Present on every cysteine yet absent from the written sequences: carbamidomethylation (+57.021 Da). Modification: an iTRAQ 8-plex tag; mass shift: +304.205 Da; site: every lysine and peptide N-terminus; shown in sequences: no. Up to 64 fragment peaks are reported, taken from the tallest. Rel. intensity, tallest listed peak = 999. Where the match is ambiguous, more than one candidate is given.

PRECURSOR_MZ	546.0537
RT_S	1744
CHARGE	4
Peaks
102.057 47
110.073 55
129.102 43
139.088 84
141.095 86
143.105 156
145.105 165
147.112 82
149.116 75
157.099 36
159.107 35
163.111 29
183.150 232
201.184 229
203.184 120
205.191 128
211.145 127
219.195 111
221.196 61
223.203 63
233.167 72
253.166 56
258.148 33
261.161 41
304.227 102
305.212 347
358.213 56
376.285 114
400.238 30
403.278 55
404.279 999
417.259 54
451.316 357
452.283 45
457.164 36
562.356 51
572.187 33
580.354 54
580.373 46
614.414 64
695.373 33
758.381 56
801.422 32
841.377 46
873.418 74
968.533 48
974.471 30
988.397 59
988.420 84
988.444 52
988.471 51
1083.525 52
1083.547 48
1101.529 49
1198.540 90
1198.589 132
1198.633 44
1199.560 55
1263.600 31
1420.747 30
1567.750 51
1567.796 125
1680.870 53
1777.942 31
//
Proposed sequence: VPLFIRPEDDDEK, probability 0.99
Modifications: only the fixed ones
Calculated mass: 2180.1939 Da
Precursor error: -3.7 ppm
Cleavages seen: 5 of 12
Peaks accounted for: y1 +K 451.316 | y2 +E 580.354 | y10 1567.796 | y11 +L 1680.870 | y12 +P 1777.942 | b1 +V 404.279 | b3 +PL 614.414 | b11 2+ 801.422 | y2-H2O 562.356 | a1 376.285 | int. PLF 358.213 | int. FIR 417.259 | intact tag 305.212

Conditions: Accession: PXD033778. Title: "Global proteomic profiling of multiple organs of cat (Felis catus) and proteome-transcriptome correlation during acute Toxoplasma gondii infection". Species: Felis catus. Recorded for this sample: time: 7 days post-infection. The proteins underwent trypsin digestion. What were the spectra measured on? TripleTOF 5600.